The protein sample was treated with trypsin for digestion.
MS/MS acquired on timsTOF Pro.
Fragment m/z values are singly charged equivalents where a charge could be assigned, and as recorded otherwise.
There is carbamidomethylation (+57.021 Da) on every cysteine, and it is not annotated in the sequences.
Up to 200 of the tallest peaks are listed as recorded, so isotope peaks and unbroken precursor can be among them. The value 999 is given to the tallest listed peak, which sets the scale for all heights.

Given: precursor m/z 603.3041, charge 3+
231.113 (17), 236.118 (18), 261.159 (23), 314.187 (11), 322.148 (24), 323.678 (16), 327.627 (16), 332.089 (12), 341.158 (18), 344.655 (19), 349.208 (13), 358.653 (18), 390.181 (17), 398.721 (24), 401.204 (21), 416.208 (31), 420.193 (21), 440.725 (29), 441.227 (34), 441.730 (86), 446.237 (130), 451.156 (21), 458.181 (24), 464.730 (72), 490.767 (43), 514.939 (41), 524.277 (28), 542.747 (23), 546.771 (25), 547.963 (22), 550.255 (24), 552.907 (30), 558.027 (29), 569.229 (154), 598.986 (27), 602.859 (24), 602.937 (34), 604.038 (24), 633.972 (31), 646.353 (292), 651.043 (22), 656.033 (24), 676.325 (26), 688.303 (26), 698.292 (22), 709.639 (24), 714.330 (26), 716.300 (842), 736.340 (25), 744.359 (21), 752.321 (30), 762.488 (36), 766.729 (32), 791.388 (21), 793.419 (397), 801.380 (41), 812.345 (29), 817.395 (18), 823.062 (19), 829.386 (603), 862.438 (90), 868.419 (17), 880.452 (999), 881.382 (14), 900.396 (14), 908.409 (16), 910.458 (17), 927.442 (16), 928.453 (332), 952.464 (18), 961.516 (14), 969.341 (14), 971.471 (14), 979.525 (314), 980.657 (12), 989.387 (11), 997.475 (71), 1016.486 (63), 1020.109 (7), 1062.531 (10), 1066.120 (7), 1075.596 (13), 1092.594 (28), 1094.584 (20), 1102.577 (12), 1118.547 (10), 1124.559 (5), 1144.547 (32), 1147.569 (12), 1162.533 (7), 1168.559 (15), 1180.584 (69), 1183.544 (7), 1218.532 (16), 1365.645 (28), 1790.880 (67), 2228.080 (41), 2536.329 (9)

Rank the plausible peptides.
1. THSDQFLVSFK[+72.0211]DVGR - very likely, 90%

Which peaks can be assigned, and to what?
y4 446.237, y5 646.353, y5++ 323.678, y6 793.419, y7 880.452, y7++ 440.725, y8 979.525, y9 1092.594, b5 569.229, b6 716.300, b6++ 358.653, b7 829.386, b8 928.453, b8++ 464.730, b14++ 817.395, y3-NH3 314.187, y7-H2O 862.438, y8-H2O 961.516, b6-H2O 698.292, b9-H2O 997.475, b10-H2O 1144.547, a6 688.303, internal FL 261.159, internal SFK[+72.0211]D 550.255

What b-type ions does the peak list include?
b5, b6, b7, b8 and b14.

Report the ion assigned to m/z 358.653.
m/z 358.653 is due to b6++, that is, the first 6 residues (THSDQF), charge 2+.